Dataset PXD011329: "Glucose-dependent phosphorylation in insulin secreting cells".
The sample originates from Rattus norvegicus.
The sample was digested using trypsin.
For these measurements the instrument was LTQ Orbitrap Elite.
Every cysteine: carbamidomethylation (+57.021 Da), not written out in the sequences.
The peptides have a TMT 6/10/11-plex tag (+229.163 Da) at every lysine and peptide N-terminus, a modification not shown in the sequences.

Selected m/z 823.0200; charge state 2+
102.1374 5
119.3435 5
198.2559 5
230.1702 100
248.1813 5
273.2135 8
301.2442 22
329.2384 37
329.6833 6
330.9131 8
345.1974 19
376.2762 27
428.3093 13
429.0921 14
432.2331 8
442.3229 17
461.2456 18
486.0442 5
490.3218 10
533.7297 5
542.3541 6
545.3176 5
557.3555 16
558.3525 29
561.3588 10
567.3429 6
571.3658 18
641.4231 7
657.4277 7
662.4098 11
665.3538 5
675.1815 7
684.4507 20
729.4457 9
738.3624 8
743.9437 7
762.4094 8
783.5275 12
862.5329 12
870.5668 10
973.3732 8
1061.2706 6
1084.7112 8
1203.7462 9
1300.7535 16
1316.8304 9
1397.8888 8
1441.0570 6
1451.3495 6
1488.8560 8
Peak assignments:
376.2762,y1
490.3218,y2
561.3588,y3
662.4098,y4
862.5329,y6
1316.8304,y10
329.2384,b1
442.3229,b2
571.3658,b3
684.4507,b4
783.5275,b5
870.5668,b6
301.2442,a1
230.1702,intact tag
Sequences that fit: {"VLELVSITANK": 0.99}
Chemical formula: C69[13C]8H135N15[15N]2O21
Matched intensity: 50%
Bonds covered: 10 of 10
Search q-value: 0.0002
Species: Rattus norvegicus
Neutral mass: 1644.025 Da
Residues the ladder does not order: none